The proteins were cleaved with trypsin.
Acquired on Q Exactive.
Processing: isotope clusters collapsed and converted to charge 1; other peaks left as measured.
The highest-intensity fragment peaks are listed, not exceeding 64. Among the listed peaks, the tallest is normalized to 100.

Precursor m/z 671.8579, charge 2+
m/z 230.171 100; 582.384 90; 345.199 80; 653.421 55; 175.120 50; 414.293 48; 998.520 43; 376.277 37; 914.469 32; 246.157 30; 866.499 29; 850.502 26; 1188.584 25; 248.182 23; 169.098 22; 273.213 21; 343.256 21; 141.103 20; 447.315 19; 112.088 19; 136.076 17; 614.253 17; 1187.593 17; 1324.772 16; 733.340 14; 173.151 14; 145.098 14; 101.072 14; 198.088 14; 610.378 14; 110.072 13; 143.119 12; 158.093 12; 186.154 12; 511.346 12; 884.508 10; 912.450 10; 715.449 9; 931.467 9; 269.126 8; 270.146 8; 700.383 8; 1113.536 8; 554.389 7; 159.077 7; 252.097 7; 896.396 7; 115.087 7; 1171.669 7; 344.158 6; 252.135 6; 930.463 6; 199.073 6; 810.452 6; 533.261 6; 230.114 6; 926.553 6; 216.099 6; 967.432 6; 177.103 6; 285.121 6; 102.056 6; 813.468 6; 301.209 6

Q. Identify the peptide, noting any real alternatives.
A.
1. (+229.16)-N(+0.98)GMAEYAK(+229.16)	0.98

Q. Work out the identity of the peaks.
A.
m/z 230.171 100 [intact tag]; 582.384 90 [?]; 345.199 80 [b1]; 653.421 55 [?]; 175.120 50 [?]; 414.293 48 [?]; 998.520 43 [y7]; 376.277 37 [y1]; 914.469 32 [?]; 246.157 30 [?]; 866.499 29 [?]; 850.502 26 [?]; 1188.584 25 [?]; 248.182 23 [?]; 169.098 22 [?]; 273.213 21 [?]; 343.256 21 [?]; 141.103 20 [?]; 447.315 19 [y2]; 112.088 19 [?]; 136.076 17 [immonium Y]; 614.253 17 [?]; 1187.593 17 [?]; 1324.772 16 [?]; 733.340 14 [b5]; 173.151 14 [?]; 145.098 14 [?]; 101.072 14 [?]; 198.088 14 [?]; 610.378 14 [y3]; 110.072 13 [?]; 143.119 12 [?]; 158.093 12 [?]; 186.154 12 [?]; 511.346 12 [?]; 884.508 10 [?]; 912.450 10 [?]; 715.449 9 [?]; 931.467 9 [?]; 269.126 8 [?]; 270.146 8 [?]; 700.383 8 [?]; 1113.536 8 [?]; 554.389 7 [?]; 159.077 7 [?]; 252.097 7 [?]; 896.396 7 [b6]; 115.087 7 [?]; 1171.669 7 [?]; 344.158 6 [?]; 252.135 6 [?]; 930.463 6 [?]; 199.073 6 [?]; 810.452 6 [y5]; 533.261 6 [b3]; 230.114 6 [?]; 926.553 6 [?]; 216.099 6 [?]; 967.432 6 [b7]; 177.103 6 [?]; 285.121 6 [?]; 102.056 6 [immonium E]; 813.468 6 [?]; 301.209 6 [?]

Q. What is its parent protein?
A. Protein HflC (hflC1, Q0K970), residues 150 to 157.